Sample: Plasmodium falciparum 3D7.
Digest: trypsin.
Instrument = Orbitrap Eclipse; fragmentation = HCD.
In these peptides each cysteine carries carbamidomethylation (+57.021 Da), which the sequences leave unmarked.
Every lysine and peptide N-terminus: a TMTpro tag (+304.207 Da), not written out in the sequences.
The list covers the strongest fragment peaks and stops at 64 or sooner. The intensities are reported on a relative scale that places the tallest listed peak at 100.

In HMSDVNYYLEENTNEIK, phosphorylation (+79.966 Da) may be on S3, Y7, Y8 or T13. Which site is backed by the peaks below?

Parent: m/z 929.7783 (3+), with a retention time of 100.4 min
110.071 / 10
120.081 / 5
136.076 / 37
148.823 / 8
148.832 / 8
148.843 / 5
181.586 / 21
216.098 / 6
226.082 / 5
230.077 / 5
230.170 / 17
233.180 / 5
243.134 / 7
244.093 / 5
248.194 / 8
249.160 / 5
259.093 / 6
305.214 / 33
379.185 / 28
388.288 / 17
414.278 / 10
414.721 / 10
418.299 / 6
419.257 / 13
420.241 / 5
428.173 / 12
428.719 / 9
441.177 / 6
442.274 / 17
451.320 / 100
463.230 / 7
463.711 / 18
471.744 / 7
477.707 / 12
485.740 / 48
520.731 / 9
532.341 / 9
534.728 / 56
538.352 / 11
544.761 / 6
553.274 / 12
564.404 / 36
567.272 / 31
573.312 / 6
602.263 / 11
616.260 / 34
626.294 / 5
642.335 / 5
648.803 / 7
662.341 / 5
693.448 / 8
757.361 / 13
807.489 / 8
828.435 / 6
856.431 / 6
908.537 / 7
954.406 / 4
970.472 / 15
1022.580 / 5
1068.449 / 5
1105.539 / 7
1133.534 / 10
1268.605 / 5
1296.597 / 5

b4++ at 428.173, b5++ at 477.707 and b6++ at 534.728 can be explained by S3 but not by Y7. For b5++ at 477.707, b6++ at 534.728 and b7++ at 616.260, S3 gives a match and placement on Y8 gives none. b5++ at 477.707, b6++ at 534.728 and b7++ at 616.260 will fit S3 but will not fit T13. So it is S3: HMS[Phospho]DVNYYLEENTNEIK.

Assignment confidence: high
What each peak is: 451.320 -> y1 +K, 564.404 -> y2 +I, 693.448 -> y3 +E, 807.489 -> y4 +N, 908.537 -> y5 +T, 1022.580 -> y6 +N, 442.274 -> b1 +H, 573.312 -> b2 +M, 428.173 -> b4++ +S[Phospho]D, 954.406 -> b5 +V, 477.707 -> b5++, 1068.449 -> b6 +N, 534.728 -> b6++, 616.260 -> b7++ +Y, 642.335 -> b3-H3PO4, 757.361 -> b4-H3PO4, 379.185 -> b4-H3PO4++, 856.431 -> b5-H3PO4, 428.719 -> b5-H3PO4++, 970.472 -> b6-H3PO4, 485.740 -> b6-H3PO4++, 1133.534 -> b7-H3PO4, 567.272 -> b7-H3PO4++, 1296.597 -> b8-H3PO4, 648.803 -> b8-H3PO4++, 414.278 -> a1, 216.098 -> int NT, 226.082 -> int EN-H2O, 243.134 -> int LE, 244.093 -> int EN, 259.093 -> int EE, 441.177 -> int NYY, 110.071 -> imm. H, 136.076 -> imm. Y, 305.214 -> tag ion